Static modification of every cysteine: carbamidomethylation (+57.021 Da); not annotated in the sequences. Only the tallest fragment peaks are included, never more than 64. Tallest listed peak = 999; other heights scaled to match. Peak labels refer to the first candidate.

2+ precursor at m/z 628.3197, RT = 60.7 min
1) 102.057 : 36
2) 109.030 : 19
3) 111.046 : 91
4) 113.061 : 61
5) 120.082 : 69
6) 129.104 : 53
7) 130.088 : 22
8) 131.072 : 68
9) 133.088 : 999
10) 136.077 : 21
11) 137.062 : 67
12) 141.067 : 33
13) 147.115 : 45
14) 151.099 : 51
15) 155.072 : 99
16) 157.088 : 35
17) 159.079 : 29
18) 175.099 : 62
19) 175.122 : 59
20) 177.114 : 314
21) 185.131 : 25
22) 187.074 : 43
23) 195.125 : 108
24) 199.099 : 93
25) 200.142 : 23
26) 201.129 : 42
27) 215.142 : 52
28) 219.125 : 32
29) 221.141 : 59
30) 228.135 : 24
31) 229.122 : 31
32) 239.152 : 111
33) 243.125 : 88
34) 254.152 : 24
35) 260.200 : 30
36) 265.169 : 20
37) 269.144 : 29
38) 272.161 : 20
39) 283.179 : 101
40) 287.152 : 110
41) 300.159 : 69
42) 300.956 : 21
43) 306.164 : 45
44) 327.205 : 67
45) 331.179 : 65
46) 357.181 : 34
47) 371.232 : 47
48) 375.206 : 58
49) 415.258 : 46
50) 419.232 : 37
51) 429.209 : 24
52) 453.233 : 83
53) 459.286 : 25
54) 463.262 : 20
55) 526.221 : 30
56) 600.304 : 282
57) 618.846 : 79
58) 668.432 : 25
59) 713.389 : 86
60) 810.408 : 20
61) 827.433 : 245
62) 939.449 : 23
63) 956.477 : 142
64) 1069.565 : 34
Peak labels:
imm. E	102.06
imm. F	120.08
a2+	159.08
y1+	175.12
b2+	187.07
a3+	272.16
b3+	300.16
y2+	306.16
internal LEN	357.18
internal NIF	375.21
y3+	453.23
b5-NH3+	526.22
y4+	600.30
y5+	713.39
y6-NH3+	810.41
y6+	827.43
y7-NH3+	939.45
y7+	956.48
y8+	1069.57
Sequences that fit:
  ADLENIFFMR (confident, 99%)
Modifications: none; Molecular formula: C57H86N14O16S; Calculated monoisotopic mass: 1254.6067 Da; Precursor error: +14.4 ppm; Share of listed intensity explained: 29%; Bond coverage: 8 of 9; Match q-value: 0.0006; Source protein: FAD-dependent oxidoreductase (RAK27_10280, A0AAW9K4C9); Protein positions: 123-132; Taxon: Carnobacterium maltaromaticum; Neutral mass: 1254.625 Da; Cleavage: one end was not made by the enzyme; Order taken from the database: A1-D2

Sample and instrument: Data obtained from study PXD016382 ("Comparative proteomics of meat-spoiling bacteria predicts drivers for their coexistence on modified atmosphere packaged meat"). The sample: material: bacterial cells; medium: meat simulation medium; time: exponential growth phase. Proteolysis: trypsin. Which instrument and fragmentation? Q Exactive HF-X and HCD.